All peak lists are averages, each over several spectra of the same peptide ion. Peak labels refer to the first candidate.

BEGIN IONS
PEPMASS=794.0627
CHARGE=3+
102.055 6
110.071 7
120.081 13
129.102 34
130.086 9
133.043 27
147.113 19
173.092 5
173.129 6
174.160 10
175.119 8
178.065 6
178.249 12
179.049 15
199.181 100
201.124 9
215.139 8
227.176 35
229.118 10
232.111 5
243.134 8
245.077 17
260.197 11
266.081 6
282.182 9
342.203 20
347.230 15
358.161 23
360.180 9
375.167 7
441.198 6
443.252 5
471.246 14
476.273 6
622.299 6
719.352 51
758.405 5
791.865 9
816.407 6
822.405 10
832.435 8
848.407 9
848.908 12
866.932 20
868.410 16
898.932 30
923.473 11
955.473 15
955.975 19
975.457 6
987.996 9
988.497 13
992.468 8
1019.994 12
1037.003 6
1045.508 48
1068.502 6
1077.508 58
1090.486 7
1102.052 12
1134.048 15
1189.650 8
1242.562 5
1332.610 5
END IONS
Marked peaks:
147.113	y1
260.197	y2
347.230	y3
476.273	y4
822.405	y7
791.865	y13 2+
848.407	y14 2+
898.932	y15 2+
955.473	y16 2+
1019.994	y17 2+
1077.508	y18 2+
1134.048	y19 2+
227.176	b2
342.203	b3
471.246	b4
129.102	y1-H2O
130.086	y1-NH3
758.405	y7-CH4SO
816.407	y14-CH4SO 2+
866.932	y15-CH4SO 2+
923.473	y16-CH4SO 2+
987.996	y17-CH4SO 2+
1045.508	y18-CH4SO 2+
1068.502	y18-H2O 2+
1102.052	y19-CH4SO 2+
199.181	a2
443.252	a4
173.129	int(SL-CO)
201.124	int(SL)
215.139	int(LT)
229.118	int(LD)
243.134	int(EL)
245.077	int(DE)
358.161	int(LDE)
375.167	int(TLC(cam))
102.055	Imm-E
133.043	Imm-C(cam)
848.908	y14 2+ isotope
955.975	y16 2+ isotope
988.497	y17-CH4SO 2+ isotope
Assignment: ILDELTLC(cam)RSDLEAQM(ox)ESLK [near certain]
Modified residues: carbamidomethylation on C8 and oxidation on M16; Chemical formula: C99H170N26O37S2; Explained intensity: 75%; Source protein: Keratin, type I cuticular Ha3-II (KRT33B, Q14525); Location: 165-184; Order not shown by the fragments: C8-E13, A14-M16

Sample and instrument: Sample organism: Homo sapiens. How were the ions fragmented? By HCD.